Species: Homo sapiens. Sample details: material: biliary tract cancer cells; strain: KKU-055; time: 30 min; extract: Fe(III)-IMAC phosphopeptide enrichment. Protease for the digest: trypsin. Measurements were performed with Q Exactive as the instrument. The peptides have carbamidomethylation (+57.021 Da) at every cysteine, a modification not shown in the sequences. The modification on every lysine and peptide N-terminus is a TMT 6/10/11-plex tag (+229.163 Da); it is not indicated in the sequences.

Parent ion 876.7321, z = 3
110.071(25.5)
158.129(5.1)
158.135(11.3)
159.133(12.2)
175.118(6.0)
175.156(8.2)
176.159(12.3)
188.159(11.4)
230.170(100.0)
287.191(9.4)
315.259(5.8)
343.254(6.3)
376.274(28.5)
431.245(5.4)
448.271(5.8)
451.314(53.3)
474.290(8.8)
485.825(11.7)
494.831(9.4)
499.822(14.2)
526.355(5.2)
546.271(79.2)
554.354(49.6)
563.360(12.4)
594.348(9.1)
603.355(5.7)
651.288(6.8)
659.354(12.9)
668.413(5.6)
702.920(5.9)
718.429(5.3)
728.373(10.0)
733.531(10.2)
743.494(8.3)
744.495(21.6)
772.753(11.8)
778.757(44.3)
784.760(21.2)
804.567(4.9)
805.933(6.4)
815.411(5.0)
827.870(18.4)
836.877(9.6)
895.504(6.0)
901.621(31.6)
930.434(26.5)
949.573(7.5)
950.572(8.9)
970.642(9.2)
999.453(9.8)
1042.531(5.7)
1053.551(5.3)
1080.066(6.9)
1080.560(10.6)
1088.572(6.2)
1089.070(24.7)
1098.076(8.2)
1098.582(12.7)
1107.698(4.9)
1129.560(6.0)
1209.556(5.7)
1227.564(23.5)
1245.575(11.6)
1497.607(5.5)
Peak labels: [(376.274, "y1 +K"), (733.531, "y2 +K"), (804.567, "y3 +A"), (901.621, "y4 +P"), (451.314, "y4²⁺"), (287.191, "b1 +G"), (431.245, "b3 +SG"), (546.271, "b4 +D"), (659.354, "b5 +I"), (970.642, "y5-H3PO4"), (485.825, "y5-H3PO4²⁺"), (1107.698, "y6-H3PO4"), (554.354, "y6-H3PO4²⁺"), (668.413, "y8-H3PO4²⁺"), (728.373, "b6-H3PO4"), (815.411, "b7-H3PO4"), (930.434, "b8-H3PO4"), (526.355, "internal-PAK"), (110.071, "H immonium"), (230.170, "tag ion")]
Likeliest peptide: GSGDIS[Phospho]SDS[Phospho]IDHS[Phospho]PAKK (toss-up); GSGDISS[Phospho]DS[Phospho]IDHS[Phospho]PAKK (toss-up)
Species: Homo sapiens
Neutral mass: 2627.174 Da